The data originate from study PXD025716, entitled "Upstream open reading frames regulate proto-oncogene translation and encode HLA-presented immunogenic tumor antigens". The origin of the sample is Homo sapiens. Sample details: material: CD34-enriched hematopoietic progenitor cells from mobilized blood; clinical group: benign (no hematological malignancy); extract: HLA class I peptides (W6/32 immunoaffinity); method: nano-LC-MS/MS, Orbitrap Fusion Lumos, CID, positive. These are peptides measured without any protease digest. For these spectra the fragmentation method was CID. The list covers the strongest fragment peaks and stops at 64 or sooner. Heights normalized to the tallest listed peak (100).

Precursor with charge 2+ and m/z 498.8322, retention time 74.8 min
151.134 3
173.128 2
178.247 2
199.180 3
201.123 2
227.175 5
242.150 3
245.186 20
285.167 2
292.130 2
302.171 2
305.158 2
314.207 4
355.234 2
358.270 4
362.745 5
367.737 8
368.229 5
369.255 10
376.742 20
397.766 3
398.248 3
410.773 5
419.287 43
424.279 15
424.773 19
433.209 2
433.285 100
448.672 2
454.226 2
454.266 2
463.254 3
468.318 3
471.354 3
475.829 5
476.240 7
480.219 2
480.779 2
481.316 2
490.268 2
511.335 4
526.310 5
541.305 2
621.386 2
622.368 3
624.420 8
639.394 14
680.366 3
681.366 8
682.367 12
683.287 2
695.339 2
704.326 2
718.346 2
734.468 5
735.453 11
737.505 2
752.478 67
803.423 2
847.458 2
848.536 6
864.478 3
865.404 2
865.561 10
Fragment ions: 227.18: y2-H2O, 242.15: internal-LQ, 245.19: y2, 285.17: b2, 355.23: internal-LQL, 358.27: y3, 367.74: b6-H2O++, 368.23: b6-NH3++, 376.74: b6++, 398.25: b3, 424.28: b7-H2O++, 424.77: b7-NH3++, 433.29: b7++, 468.32: internal-LQLL, 471.35: y4, 511.34: internal-RLQL, 526.31: b4, 621.39: b5-H2O, 622.37: b5-NH3, 639.39: b5, 734.47: b6-H2O, 735.45: b6-NH3, 752.48: b6, 848.54: b7-NH3, 865.56: b7
Peptide call: QRLQLLLL - moderate, 70%; RQLQLLLL - very weak, 10%; LQRAGLLLL - very weak, 5%
Neutral mass: 995.650 Da